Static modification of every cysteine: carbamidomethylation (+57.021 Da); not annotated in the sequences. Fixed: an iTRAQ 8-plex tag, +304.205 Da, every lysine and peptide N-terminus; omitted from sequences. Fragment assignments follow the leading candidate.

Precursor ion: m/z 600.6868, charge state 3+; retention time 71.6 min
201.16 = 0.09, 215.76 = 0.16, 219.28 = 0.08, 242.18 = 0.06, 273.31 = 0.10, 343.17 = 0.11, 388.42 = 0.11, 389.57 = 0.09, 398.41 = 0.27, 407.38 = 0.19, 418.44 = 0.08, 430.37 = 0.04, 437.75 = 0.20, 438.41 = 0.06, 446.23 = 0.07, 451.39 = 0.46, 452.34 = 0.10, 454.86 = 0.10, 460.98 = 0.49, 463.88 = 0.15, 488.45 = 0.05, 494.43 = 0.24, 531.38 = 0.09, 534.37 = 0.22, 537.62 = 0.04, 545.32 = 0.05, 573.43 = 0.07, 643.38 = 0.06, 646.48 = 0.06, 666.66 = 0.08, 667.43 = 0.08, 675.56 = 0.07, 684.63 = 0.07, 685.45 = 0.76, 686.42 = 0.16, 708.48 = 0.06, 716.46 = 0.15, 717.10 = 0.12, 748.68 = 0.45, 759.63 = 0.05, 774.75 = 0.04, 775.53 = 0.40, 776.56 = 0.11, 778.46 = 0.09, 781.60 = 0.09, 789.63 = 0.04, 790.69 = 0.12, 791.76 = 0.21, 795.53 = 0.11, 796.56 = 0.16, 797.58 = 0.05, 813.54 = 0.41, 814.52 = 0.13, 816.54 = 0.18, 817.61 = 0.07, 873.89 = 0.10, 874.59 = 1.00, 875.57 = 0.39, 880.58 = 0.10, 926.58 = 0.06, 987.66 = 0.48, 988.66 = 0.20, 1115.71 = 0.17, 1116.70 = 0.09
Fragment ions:
388.42  b4++
407.38  y4++
418.44  b1
437.75  b5++
451.39  y1
452.34  y1 isotope
454.86  y5-H2O++
463.88  y5++
494.43  b6++
531.38  b2
646.48  b3
666.66  b9-H2O++
675.56  b9++
685.45  y3
686.42  y3 isotope
775.53  b4
776.56  b4 isotope
795.53  y4-H2O
796.56  y4-NH3
797.58  y4-NH3 isotope
813.54  y4
814.52  y4 isotope
874.59  b5
875.57  b5 isotope
926.58  y5
987.66  b6
988.66  b6 isotope
1115.71  b7
1116.70  b7 isotope
Rank 1: LLDEVIQSM[Oxidation]K
Match confidence: strong
Mods: oxidation on M9
Error: +3.4 ppm
Backbone bonds with an ion: 8 of 9
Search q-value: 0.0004
Observed mass: 1799.039 Da
Order not shown by the fragments: S8-M9

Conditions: The sample originates from Rattus rattus. Experimental condition: material: INS-1E insulinoma cells; strain: INS-1E. Peptides were produced with trypsin as the protease. Measured on LTQ Orbitrap Velos (CID). Expect fragment mass errors of up to 0.5 m/z.